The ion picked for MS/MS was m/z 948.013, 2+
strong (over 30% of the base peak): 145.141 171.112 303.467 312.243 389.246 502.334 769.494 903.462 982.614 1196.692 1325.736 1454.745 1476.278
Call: VGNGLEEDVNVGPIINKK
Estimated probability: 90%
Modified residues: none; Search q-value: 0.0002; Observed mass: 1894.011 Da; Residues whose order the peaks leave open: V1-E6, D8-V9, N10-V11, G12-I14, N16-K18
Ions assigned: {"389.246": "y3", "502.334": "y4", "769.494": "y7", "982.614": "y9", "1196.692": "y11", "1325.736": "y12", "171.112": "int GL"}

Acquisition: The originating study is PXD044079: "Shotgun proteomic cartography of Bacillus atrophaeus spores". Sample from Bacillus atrophaeus ATCC 9372. Sample details: strain: ATCC 9372; material: spores; extract: SDS-PAGE single band, trypsin digest. Digestion protease: trypsin. Instrument | Q Exactive HF.